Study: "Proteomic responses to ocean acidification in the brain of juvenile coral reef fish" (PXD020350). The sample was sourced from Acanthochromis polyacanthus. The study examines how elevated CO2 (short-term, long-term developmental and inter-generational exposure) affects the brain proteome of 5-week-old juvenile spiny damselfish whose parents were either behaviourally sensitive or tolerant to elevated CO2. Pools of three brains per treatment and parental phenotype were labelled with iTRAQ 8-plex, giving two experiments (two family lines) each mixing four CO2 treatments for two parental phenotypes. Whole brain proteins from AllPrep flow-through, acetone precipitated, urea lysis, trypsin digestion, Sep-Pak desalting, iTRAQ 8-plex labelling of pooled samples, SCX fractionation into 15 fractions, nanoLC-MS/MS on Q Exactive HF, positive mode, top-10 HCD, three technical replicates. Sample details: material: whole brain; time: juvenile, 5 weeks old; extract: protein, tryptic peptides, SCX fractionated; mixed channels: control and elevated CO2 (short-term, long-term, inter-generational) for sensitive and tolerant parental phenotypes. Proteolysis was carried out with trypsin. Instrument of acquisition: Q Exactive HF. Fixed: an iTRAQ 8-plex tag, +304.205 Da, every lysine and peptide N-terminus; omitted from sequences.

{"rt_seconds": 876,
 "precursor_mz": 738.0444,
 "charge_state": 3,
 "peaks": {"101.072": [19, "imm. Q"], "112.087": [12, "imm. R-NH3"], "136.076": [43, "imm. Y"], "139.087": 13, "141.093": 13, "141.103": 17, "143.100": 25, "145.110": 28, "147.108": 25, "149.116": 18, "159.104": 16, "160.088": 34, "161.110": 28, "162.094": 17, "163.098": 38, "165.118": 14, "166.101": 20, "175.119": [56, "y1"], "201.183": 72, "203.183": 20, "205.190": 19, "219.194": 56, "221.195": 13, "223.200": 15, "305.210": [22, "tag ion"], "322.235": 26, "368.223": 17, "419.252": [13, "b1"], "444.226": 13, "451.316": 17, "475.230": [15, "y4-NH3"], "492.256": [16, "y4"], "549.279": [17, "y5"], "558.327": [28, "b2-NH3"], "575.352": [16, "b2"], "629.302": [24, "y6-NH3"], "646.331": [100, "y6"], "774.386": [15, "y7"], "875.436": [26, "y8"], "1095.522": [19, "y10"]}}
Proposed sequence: NRPPYGQGYTQPGPGYR
P(correct): 99%
Monoisotopic mass: 2211.1128 Da
Precursor error: -0.6 ppm
Neutral mass: 2211.111 Da
Order not fixed by the main ion series: P3-Q7, G8-Y9, P14-Y16